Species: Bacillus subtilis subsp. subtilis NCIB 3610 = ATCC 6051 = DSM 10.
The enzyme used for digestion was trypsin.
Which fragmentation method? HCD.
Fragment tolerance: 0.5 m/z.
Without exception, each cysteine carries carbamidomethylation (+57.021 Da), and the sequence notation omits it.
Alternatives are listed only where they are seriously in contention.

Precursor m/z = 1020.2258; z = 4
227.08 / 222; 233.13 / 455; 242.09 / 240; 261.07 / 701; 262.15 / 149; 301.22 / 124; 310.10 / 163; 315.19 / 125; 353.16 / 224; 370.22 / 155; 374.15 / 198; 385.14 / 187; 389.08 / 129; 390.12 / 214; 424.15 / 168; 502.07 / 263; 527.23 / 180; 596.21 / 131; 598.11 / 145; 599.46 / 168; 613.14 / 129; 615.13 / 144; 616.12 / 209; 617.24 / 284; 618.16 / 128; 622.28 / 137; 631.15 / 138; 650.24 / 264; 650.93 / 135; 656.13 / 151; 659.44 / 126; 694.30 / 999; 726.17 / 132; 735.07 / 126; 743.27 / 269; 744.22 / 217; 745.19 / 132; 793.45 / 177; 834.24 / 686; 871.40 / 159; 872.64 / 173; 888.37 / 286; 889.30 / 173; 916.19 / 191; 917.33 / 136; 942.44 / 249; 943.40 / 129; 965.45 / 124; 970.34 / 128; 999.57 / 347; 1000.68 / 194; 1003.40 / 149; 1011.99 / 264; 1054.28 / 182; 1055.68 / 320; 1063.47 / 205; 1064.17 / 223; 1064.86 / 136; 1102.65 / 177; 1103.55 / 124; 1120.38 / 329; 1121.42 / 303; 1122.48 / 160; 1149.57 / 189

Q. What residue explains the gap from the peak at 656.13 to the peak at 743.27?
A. Between the peaks lies a gap of 87.14, matching serine (S), for which the residue mass is 87.03.

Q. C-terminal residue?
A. Lysine (K).

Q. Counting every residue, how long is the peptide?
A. Length: 35 residues.

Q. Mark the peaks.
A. 261.07 (y3 +GGK); 390.12 (y4 +E); 527.23 (y5 +H); 656.13 (y6 +E); 743.27 (y7 +S); 871.40 (y8 +K); 1121.42 (y10 +SY); 999.57 (y18(2+)); 1063.47 (y19(2+) +Q); 1120.38 (y20(2+) +L); 227.08 (b2 +LL); 726.17 (b6-H2O or y7-NH3); 888.37 (a8 or y23(3+)); 1122.48 (y10 iso1)

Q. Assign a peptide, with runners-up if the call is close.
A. LLSDWEGDWQSVYPYLQDGTLDEVFSYKSEHEGGK (secure)

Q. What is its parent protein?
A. Probable metal-binding protein YrpE (yrpE, O05410), residues 90 to 124.

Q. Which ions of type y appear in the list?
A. y3, y4, y5, y6, y7, y8, y10, y18, y19 and y20.

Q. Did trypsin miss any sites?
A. 1, namely after K28.